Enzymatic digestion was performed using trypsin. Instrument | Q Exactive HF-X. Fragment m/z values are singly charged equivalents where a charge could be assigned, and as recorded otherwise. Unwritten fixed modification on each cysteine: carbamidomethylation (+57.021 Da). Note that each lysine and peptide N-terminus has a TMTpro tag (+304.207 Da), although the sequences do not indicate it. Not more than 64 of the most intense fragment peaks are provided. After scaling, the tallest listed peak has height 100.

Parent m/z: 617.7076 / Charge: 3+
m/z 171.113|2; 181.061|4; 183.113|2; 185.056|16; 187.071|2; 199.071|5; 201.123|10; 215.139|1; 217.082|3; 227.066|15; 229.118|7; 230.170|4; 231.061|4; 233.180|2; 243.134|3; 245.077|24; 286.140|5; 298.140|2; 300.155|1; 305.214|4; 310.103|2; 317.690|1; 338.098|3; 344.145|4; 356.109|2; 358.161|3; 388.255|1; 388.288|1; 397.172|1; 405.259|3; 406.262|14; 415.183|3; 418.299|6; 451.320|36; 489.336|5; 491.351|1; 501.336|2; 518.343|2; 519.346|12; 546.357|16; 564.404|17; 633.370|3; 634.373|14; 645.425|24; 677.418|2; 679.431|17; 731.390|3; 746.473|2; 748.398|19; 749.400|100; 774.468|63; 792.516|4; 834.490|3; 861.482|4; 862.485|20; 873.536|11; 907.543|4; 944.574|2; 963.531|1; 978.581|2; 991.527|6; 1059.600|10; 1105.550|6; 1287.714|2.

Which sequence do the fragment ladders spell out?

With m/z 617.7076 and charge 3+, the precursor has a neutral mass of 1850.101 Da.

y series, read from the C-terminus, beginning at water plus a proton (19.018):
y1 451.320: +432.302 = K(+304.21)
y2 564.404: +113.084 = L/I
y3 679.431: +115.027 = D
y4 792.516: +113.085 = L/I
y5 907.543: +115.027 = D
y6 978.581: +71.038 = A
MH+ - last y ion: 872.53 = a gap (residues unknown)

Stepping through the b ions from the N-terminus, beginning from a proton (1.007):
b1 418.299: +417.292 = L/I with the terminal +304.21
b2 489.336: +71.037 = A
b3 546.357: +57.021 = G
b4 645.425: +99.068 = V
b5 774.468: +129.043 = E
b6 873.536: +99.068 = V
b7 944.574: +71.038 = A
b8 1059.600: +115.026 = D
b10 1287.714: +228.114 = a mass that would fit D + L/I, or E + V
Step from the final b ion to the whole peptide (MH+ - H2O): 545.38 = a mass that would fit K(+304.21) + L/I

The peptide that matches is LAGVEVADLDIK, with a calculated mass of 1850.101 Da. The ladders do not distinguish L from I.

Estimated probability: 99%
Annotation: GVE internal = 286.140, EVA internal = 300.155, whole tag = 305.214, DLD internal = 344.145, EVAD internal = 415.183, b1 = 418.299, y1 = 451.320, b2 = 489.336, b3 = 546.357, y2 = 564.404, b4 = 645.425, y3 = 679.431, a5 = 746.473, b5 = 774.468, y4 = 792.516, b6 = 873.536, y5 = 907.543, b7 = 944.574, y6 = 978.581, b8 = 1059.600, b10 = 1287.714